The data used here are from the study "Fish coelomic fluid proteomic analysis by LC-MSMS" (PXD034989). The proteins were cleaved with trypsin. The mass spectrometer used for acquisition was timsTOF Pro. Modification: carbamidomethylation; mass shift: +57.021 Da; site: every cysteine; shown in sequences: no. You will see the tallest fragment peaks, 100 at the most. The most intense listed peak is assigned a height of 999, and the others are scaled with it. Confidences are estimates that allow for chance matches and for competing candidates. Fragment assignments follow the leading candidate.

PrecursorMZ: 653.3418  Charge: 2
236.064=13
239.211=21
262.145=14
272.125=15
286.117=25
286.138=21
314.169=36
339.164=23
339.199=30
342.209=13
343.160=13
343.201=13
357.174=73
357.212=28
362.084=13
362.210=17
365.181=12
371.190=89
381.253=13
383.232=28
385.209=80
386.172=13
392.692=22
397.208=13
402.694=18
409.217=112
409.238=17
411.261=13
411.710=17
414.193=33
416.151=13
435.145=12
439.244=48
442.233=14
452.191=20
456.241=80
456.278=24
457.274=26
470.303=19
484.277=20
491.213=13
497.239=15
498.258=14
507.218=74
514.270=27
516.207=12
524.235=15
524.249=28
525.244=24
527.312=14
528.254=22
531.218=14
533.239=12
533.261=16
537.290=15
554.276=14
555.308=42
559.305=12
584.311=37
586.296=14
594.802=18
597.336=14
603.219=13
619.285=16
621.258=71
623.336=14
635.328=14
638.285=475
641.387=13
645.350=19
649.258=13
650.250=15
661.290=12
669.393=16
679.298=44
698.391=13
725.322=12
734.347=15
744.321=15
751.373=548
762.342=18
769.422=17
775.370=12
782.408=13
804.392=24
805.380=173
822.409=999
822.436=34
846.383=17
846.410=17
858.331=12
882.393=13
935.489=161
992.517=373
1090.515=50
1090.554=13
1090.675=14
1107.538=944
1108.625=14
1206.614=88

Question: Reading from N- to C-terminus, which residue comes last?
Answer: Arginine, R.

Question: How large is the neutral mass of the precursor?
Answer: 1304.669 Da, i.e. (m/z − 1.00728) × 2.

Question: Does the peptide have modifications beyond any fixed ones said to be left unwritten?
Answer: No, nothing to report.

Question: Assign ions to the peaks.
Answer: {"409.217": "y3 +FSR", "524.249": "y4 +D", "638.285": "y5 +N", "751.373": "y6 +I", "822.409": "y7 +A", "411.710": "y7²⁺", "935.489": "y8 +L", "992.517": "y9 +G", "1107.538": "y10 +D", "554.276": "y10²⁺", "1206.614": "y11 +V", "314.169": "b3 +VVD", "371.190": "b4 +G", "484.277": "b5 +L", "555.308": "b6 +A", "507.218": "y4-NH3", "621.258": "y5-NH3", "734.347": "y6-NH3", "804.392": "y7-H2O", "805.380": "y7-NH3", "1090.515": "y10-NH3", "594.802": "y11-H2O²⁺", "456.278": "a5", "272.125": "internal VDG", "286.138": "internal DGL", "343.160": "internal IND", "357.174": "internal DGLA", "385.209": "internal VDGL"}

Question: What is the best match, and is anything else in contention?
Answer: VVDGLAINDFSR
Chance of being right: 0.99

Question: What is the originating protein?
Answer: Malate dehydrogenase (A0A8C1NMG5, Cyprinus carpio), residues 316 to 327 (other genes whose proteins hold it: 13).